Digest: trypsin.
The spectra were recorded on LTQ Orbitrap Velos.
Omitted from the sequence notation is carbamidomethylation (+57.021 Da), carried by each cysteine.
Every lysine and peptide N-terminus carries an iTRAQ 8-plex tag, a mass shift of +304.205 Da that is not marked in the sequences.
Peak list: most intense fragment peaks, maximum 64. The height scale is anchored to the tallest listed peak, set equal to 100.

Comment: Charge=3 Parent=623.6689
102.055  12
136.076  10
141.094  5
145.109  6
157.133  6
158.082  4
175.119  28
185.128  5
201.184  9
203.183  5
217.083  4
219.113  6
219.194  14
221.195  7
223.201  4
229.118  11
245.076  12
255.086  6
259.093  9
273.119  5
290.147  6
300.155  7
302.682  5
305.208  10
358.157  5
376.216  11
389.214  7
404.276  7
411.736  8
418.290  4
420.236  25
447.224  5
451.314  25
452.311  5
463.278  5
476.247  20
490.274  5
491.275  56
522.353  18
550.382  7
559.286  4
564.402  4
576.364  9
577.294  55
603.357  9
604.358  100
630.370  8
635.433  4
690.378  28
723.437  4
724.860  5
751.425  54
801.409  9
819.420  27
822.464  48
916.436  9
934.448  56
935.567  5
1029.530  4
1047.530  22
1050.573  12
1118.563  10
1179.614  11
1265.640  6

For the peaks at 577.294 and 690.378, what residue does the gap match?
The distance between the peaks is 113.084, which fits the residue mass of leucine or isoleucine (L/I), 113.084.

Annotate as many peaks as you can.
102.055: immonium E, 157.133: int(AI-CO), 175.119: y1, 185.128: int(AI), 217.083: int(DE-CO), 219.113: int(FA), 229.118: int(LD), 245.076: int(DE), 273.119: y2-NH3, 290.147: y2, 300.155: int(ALD), 389.214: y3, 420.236: b1, 447.224: int(FALD), 463.278: a2, 476.247: y4, 491.275: b2, 559.286: y5-H2O, 576.364: a3, 577.294: y5, 604.358: b3, 690.378: y6, 723.437: a4, 751.425: b4, 801.409: y7-H2O, 819.420: y7, 822.464: b5, 916.436: y8-H2O, 934.448: y8, 1029.530: y9-H2O, 1047.530: y9, 1050.573: b7, 1118.563: y10, 1179.614: b8, 1265.640: y11

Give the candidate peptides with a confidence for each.
DAIFALDELTSVDR - 0.99

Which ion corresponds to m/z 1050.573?
mz=1050.573; ion=b7; description=the first 7 residues (DAIFALD), charge 1+

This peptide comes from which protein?
Heterogeneous nuclear ribonucleoprotein Q acidic domain-containing protein (PTTT1_LOCUS44800, A0A8J9TKT4), residues 253 to 266.

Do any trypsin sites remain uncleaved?
None.

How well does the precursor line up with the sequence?
The error is +0.8 ppm, given a calculated m/z of 623.6684.